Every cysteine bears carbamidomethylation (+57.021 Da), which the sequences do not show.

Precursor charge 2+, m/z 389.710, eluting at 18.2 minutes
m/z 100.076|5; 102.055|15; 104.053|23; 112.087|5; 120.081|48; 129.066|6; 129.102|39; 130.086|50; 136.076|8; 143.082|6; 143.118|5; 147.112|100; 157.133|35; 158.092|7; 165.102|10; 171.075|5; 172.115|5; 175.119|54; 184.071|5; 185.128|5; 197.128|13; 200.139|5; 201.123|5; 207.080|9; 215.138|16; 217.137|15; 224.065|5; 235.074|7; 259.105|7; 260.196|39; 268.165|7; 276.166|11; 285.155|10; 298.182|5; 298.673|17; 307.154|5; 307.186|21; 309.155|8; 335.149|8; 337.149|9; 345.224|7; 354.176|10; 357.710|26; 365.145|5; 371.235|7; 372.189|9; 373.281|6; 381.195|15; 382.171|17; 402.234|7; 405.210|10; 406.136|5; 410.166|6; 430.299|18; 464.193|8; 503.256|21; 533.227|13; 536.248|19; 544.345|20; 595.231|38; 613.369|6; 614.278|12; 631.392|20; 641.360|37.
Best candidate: M[+15.9949]SNGLIK
Est. probability: 99%
Alternative assignments: none in contention
Mods: oxidation on M1
Elemental formula: C32H59N9O11S
Theoretical neutral mass: 777.4055 Da
Backbone bonds with an ion: 5 of 6
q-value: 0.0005
Marked peaks: 147.112 y1+, 260.196 y2+, 373.281 y3+, 430.299 y4+, 544.345 y5+, 235.074 b2+, 406.136 b4+, 129.102 y1-H2O+, 130.086 y1-NH3+, 613.369 y6-H2O+, 307.186 y6-H2O++, 171.075 b2-CH4SO+, 207.080 a2+, 357.710 prec-CH4SO++, 381.195 prec-NH3++, 259.105 SNG internal, 285.155 NGL internal, 372.189 SNGL internal, 104.053 Imm-M

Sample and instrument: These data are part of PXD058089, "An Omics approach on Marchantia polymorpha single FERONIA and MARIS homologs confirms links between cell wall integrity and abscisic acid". Organism: Marchantia polymorpha. Sample details: run type: fraction series; material: thallus with rhizoids; pooled conditions: Tak-1, Tak-2, Mpfer-1, Mpmri-1; extract: strong cation exchange fractionation; fraction: SCX fraction 6. The protein sample was treated with trypsin for digestion. Instrument: Q Exactive Plus (fragmentation by HCD).